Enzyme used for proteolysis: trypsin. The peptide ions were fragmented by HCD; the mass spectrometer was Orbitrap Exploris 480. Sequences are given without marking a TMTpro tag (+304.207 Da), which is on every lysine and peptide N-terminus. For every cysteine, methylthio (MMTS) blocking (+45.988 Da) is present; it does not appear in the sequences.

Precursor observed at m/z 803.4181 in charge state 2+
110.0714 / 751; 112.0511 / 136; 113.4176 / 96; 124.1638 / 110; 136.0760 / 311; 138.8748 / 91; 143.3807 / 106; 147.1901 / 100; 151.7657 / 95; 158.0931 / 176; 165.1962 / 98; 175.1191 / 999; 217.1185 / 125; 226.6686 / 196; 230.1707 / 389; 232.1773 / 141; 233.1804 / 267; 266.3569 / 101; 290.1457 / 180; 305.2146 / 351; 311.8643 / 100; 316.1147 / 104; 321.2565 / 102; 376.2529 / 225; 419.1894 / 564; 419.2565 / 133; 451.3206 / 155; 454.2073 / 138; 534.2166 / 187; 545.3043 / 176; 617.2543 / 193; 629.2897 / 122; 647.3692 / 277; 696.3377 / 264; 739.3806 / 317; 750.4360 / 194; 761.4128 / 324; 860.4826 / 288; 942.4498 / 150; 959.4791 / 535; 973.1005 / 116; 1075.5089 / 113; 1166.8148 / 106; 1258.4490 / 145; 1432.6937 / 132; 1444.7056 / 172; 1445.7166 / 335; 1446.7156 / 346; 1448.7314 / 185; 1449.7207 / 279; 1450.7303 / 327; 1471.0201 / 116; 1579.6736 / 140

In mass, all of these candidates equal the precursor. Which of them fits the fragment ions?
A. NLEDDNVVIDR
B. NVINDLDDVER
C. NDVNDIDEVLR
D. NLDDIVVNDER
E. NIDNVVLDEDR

Candidate E.

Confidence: 99%
Identified fragments: y1-NH3 (158.09) | y1 (175.12) | y2 (290.15) | cleaved tag (305.21) | y3 (419.19) | b1 (419.26) | y4 (534.22) | y5-H2O (629.29) | b3 (647.37) | b4 (761.41) | b5 (860.48) | y8-NH3 (942.45) | y8 (959.48)